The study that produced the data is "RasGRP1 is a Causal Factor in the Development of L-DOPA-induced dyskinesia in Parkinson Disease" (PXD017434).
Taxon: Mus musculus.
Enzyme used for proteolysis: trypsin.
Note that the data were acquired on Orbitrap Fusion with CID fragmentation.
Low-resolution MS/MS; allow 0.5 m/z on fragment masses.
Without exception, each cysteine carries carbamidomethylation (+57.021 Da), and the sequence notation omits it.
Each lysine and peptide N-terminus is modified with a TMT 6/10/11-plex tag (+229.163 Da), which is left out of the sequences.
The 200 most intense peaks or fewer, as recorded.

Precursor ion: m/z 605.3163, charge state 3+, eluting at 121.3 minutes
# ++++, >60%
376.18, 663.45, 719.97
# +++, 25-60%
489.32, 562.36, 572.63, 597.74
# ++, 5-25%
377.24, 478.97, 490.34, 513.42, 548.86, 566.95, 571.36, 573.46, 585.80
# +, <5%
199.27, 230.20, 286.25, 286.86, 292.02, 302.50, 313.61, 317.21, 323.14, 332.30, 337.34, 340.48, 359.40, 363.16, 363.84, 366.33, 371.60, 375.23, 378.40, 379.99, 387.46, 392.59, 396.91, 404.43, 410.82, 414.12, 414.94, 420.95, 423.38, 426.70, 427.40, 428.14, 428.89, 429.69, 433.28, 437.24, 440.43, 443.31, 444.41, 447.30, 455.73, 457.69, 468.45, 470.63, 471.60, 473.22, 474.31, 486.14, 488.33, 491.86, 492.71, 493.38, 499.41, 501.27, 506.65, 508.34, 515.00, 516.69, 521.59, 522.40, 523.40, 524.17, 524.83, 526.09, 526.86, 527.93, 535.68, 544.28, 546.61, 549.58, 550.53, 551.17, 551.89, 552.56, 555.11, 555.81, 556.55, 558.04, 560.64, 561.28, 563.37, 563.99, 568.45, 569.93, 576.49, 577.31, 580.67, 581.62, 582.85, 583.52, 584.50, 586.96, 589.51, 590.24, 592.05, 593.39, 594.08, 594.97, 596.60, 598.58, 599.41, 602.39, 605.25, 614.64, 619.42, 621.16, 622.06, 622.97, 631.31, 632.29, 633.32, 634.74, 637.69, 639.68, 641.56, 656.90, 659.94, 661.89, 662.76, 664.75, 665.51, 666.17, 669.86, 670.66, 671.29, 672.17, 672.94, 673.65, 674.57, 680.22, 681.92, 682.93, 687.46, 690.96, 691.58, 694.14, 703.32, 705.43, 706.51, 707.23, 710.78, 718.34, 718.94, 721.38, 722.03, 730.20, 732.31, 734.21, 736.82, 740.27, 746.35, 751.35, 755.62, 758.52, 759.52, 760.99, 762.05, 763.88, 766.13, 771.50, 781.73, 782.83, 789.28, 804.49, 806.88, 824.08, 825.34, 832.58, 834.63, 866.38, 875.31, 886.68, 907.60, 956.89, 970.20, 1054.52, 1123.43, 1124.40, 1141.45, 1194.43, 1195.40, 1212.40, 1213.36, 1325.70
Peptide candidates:
  DVAGDAS(ph)ESALLK (0.95)
Formula: C69[13C]8H131N16[15N]2O29P
Calculated mass: 1812.9276 Da
Bonds covered: 6 of 12
Organism: Mus musculus
Measured neutral mass: 1812.927 Da
Order not shown by the fragments: D1-A6, S7-E8
Ions assigned: 376.18 (y1); 489.32 (y2); 379.99 (b6(2+)); 527.93 (b8(2+)); 571.36 (b9(2+)); 1212.40 (b10); 663.45 (b11(2+)); 719.97 (b12(2+)); 584.50 (y3-18); 478.97 (b8-98(2+)); 562.36 (b9-18(2+)); 558.04 (b10-98(2+)); 597.74 (b10-18(2+)); 614.64 (b11-98(2+)); 671.29 (b12-98(2+)); 377.24 (y1+i); 490.34 (y2+i); 1213.36 (b10+i)